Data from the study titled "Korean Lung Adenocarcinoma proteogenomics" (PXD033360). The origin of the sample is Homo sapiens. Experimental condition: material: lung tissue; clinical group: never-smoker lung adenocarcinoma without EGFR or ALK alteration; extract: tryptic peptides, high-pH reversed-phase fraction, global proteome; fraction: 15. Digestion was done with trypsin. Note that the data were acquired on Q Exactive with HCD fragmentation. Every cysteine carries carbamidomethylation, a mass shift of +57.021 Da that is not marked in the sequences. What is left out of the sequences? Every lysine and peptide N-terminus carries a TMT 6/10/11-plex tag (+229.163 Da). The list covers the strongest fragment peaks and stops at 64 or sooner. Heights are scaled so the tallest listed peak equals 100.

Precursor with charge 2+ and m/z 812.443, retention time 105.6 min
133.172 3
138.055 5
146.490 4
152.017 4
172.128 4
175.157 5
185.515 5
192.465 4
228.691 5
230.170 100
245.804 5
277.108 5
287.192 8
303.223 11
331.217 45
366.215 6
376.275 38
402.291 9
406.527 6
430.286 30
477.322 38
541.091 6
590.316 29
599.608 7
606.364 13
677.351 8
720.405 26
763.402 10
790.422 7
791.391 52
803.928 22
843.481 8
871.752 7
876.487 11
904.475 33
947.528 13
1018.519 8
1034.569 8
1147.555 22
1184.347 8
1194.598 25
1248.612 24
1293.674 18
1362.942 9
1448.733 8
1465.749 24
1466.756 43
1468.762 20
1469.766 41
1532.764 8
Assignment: TVCSNINETK [very high, 99%]
PTMs: only the fixed ones
Elemental formula: C62[13C]8H120N16[15N]2O23S
Matched intensity: 67%
Bonds covered: 9 of 9
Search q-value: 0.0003
Protein match: Phosphatidylinositol 3,4,5-trisphosphate-dependent Rac exchanger 1 protein (PREX1, Q8TCU6)
Residues: 232-241
Protein's organism: Homo sapiens
Residues the ladder does not order: none
Fragment annotation:
whole tag	230.170
a1	303.223
b1	331.217
y1	376.275
a2	402.291
b2	430.286
y2	477.322
b3	590.316
y3	606.364
b4	677.351
y4	720.405
b5	791.391
parent-NH3++	803.928
b6	904.475
y6	947.528
b7	1018.519
y7	1034.569
b8	1147.555
y8	1194.598
b9	1248.612
y9	1293.674